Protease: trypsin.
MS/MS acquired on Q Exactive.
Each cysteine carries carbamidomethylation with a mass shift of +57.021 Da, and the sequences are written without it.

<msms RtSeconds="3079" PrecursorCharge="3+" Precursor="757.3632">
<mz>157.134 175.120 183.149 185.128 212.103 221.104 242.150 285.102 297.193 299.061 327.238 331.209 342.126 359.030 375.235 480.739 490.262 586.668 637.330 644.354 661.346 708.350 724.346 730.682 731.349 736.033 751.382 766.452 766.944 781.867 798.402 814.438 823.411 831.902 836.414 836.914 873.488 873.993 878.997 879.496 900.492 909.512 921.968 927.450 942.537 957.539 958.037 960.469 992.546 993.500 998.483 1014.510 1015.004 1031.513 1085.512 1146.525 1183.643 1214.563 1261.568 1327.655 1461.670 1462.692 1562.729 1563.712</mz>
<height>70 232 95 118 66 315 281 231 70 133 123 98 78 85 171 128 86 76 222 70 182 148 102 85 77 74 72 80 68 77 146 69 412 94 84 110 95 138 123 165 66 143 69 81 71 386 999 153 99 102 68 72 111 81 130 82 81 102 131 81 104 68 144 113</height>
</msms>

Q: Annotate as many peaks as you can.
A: 175.120 is y1 | 212.103 is int. GGP | 221.104 is b2-CH4SO | 285.102 is b2 | 342.126 is b3 | 375.235 is y3 | 480.739 is y7++ | 490.262 is y4 | 637.330 is y5 | 644.354 is b7-CH4SO | 708.350 is b7 | 731.349 is y12++ | 736.033 is parent-CH4SO+++ | 781.867 is y13++ | 823.411 is y6 | 960.469 is y7 | 993.500 is y18++ | 1031.513 is y8 | 1146.525 is y9 | 1261.568 is y10 | 1461.670 is y12 | 1562.729 is y13

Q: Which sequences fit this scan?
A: M(ox)HGGPIVTSLDDAHWFDVTR
Estimated confidence: 99%
Further peaks fit a co-eluting peptide: KLAGGPGTFLLESAEHGGVWSR (3+, m/z 757.07): 661.346 is y6 | 798.402 is y7 | 927.450 is y8 | 942.537 is b10 | 998.483 is y9 | 1085.512 is y10 | 1214.563 is y11